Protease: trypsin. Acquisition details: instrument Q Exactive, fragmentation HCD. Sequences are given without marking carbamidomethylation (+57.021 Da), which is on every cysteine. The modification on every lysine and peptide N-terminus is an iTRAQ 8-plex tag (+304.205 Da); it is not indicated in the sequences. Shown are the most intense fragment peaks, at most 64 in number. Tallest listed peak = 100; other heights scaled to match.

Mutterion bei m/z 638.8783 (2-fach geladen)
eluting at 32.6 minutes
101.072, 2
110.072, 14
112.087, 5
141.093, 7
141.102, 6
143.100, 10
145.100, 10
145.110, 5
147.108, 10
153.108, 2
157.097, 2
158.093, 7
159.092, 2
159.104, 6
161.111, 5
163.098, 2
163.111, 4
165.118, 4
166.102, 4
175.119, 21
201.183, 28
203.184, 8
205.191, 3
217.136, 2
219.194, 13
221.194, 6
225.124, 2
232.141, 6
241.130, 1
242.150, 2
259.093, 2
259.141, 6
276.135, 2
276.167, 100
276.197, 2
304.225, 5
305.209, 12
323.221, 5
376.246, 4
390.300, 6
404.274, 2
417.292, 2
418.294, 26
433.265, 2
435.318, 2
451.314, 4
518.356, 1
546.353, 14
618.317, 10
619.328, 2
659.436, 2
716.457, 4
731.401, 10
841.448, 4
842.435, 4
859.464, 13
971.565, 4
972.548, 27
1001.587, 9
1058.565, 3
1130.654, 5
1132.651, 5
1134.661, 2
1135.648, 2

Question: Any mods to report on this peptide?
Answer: No, nothing to report.

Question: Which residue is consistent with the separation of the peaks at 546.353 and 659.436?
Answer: A difference of 113.083 is observed; it matches leucine or isoleucine (L/I), residue mass 113.084.

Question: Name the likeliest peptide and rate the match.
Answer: IQLGLGDTR
Confidence: confident, 99%

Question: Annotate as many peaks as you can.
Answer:
y1: 175.119
y2: 276.167
y6: 618.317
y7: 731.401
y8: 859.464
b1: 418.294
b2: 546.353
b3: 659.436
b4: 716.457
b7: 1001.587
y1-NH3: 158.093
y2-NH3: 259.141
y8-H2O: 841.448
y8-NH3: 842.435
a1: 390.300
a2: 518.356
internal QL: 242.150
Q immonium: 101.072
R-NH3 immonium: 112.087
cleaved tag: 305.209

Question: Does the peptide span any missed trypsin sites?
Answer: There are none.

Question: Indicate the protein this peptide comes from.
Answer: Uncharacterized protein (PCOR1329_LOCUS56279, A0ABN9VDN6, Prorocentrum cordatum), residues 227 to 235; it is shared, with other genes numbering 1.

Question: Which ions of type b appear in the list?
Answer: b1, b2, b3, b4 and b7.